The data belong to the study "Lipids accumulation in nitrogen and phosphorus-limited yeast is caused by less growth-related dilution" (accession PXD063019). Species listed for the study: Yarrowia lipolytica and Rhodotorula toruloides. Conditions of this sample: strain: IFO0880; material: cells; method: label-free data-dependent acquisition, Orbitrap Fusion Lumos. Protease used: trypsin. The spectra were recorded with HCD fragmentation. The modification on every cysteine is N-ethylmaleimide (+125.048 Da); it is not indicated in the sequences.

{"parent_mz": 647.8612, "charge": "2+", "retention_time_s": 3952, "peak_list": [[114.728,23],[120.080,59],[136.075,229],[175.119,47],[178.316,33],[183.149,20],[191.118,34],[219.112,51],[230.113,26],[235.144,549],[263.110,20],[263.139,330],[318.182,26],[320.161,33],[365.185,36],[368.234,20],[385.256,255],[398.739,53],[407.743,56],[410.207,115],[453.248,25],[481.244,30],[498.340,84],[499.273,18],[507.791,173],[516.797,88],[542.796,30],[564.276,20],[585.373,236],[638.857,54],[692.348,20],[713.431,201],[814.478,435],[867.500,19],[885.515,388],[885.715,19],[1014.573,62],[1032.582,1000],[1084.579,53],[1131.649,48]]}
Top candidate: YVFATQSLPLR (confident)
Modified residues: none
Calculated monoisotopic mass: 1293.7081 Da
Intensity explained: 94%
Backbone bonds with an ion: 9 of 10
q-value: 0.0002
Measured neutral mass: 1293.708 Da
Assigned peaks:
mz,ion
120.080,immonium F
136.075,immonium Y
175.119,y1
191.118,int. FA-CO
219.112,int. FA
230.113,int. TQ
235.144,a2
263.139,b2
318.182,int. VFA
320.161,int. FAT
385.256,y3
398.739,y7-H2O++
407.743,y7++
410.207,b3
453.248,a4
481.244,b4
498.340,y4
507.791,y9-H2O++
516.797,y9++
564.276,b5-H2O
585.373,y5
638.857,prec-H2O++
713.431,y6
814.478,y7
867.500,y8-H2O
885.515,y8
1014.573,y9-H2O
1032.582,y9
1131.649,y10